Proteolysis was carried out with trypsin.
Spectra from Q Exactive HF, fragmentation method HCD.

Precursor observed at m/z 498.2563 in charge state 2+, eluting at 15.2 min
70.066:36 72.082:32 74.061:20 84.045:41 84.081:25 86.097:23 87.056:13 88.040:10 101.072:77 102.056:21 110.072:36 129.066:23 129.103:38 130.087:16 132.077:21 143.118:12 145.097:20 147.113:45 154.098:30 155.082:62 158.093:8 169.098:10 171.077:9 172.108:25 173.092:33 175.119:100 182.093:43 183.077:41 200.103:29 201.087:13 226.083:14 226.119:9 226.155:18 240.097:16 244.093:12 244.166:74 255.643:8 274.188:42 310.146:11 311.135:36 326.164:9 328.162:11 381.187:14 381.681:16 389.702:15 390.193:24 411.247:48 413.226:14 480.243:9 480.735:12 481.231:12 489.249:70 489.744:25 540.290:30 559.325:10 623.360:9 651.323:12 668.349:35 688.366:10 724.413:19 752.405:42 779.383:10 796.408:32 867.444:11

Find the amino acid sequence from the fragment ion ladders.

The precursor sits at m/z 498.2563 with charge 2+, so the neutral mass is 994.498 Da.

Beginning at water plus a proton (19.018), read the y ions from the C-terminus:
y1 175.119: +156.101 = R
y2 274.188: +99.069 = V
y3 411.247: +137.059 = H
y4 540.290: +129.043 = E
y5 668.349: +128.059 = Q
y6 796.408: +128.059 = Q
y7 867.444: +71.036 = A
Mass difference, last y ion to MH+: 128.06 = Q

Start at 1.007 (a proton) and follow the b series from the N-terminus:
b2 200.103: +199.096 = a gap, perhaps A + Q
b3 328.162: +128.059 = Q

The peptide matched here is QAQQEHVR; its mass is calculated as 994.494 Da.

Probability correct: 0.99
Assigned peaks: immonium V = 72.08 | immonium E-H2O = 84.05 | a1 = 101.07 | immonium E = 102.06 | immonium H = 110.07 | y1-NH3 = 158.09 | a2 = 172.11 | y1 = 175.12 | b2-H2O = 182.09 | b2-NH3 = 183.08 | b2 = 200.10 | y2 = 274.19 | b3-NH3 = 311.14 | y5-NH3(2+) = 326.16 | b3 = 328.16 | y6-H2O(2+) = 389.70 | y6-NH3(2+) = 390.19 | y3 = 411.25 | parent-H2O(2+) = 489.25 | parent-NH3(2+) = 489.74 | y4 = 540.29 | y5-NH3 = 651.32 | y5 = 668.35 | y6-NH3 = 779.38 | y6 = 796.41 | y7 = 867.44